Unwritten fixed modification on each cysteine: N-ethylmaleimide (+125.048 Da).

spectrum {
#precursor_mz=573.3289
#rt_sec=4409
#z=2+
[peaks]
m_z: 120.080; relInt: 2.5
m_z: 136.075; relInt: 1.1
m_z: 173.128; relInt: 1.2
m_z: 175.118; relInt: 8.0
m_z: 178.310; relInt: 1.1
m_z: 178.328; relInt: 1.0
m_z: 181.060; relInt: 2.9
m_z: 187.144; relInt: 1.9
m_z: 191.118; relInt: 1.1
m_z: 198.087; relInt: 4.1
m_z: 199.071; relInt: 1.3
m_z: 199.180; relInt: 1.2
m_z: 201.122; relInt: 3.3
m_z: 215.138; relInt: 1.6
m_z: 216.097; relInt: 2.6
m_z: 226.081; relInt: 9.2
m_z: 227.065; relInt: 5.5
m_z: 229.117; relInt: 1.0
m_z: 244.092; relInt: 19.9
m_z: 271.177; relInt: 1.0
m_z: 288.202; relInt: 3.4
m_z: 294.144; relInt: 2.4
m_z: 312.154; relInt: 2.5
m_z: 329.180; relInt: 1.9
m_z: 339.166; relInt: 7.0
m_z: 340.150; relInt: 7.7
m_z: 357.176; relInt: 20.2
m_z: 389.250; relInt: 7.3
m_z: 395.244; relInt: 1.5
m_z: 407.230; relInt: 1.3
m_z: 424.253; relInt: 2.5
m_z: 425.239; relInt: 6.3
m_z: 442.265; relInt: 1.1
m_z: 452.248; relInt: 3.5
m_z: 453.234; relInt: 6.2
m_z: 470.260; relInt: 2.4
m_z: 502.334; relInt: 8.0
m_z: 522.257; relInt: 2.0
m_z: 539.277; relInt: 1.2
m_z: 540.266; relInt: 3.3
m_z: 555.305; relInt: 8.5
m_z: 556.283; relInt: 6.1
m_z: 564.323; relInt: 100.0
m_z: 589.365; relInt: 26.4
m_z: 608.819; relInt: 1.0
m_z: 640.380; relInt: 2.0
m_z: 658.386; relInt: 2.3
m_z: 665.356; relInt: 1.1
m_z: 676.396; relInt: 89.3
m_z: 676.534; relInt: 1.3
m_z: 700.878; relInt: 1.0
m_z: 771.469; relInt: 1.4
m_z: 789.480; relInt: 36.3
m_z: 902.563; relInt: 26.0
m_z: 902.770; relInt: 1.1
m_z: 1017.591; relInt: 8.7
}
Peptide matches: {"QDLLSSLTIR": "near certain, 99%"}
Mods: none; Molecular formula: C49H88N14O17; Monoisotopic mass: 1144.6452 Da; Precursor mass error: -1.7 ppm; Matched intensity: 88%; Protein match: RNA polymerase II subunit B1 CTD phosphatase RPAP2 homolog (RHTO0S_13e03290g, A0A061BAE8); Taxon: Rhodotorula toruloides; Residues the ladder does not order: none
Matched peaks:
  173.128 LS-CO internal
  175.118 y1
  187.144 LT-CO internal
  201.122 LS internal
  215.138 LT internal
  216.097 a2
  226.081 b2-H2O
  227.065 b2-NH3
  229.117 DL internal
  244.092 b2
  271.177 y2-NH3
  288.202 y2
  329.180 a3
  339.166 b3-H2O
  340.150 b3-NH3
  357.176 b3
  389.250 y3
  395.244 y7++
  442.265 a4
  452.248 b4-H2O
  453.234 b4-NH3
  470.260 b4
  502.334 y4
  539.277 b5-H2O
  540.266 b5-NH3
  564.323 prec-H2O++
  589.365 y5
  658.386 y6-H2O
  676.396 y6
  771.469 y7-H2O
  789.480 y7
  902.563 y8
  1017.591 y9

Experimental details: Species listed for the study: Yarrowia lipolytica and Rhodotorula toruloides. Recorded for this sample: strain: IFO0880; material: cells; method: label-free data-dependent acquisition, Orbitrap Fusion Lumos. Proteolytic enzyme: trypsin. For these spectra the fragmentation method was HCD.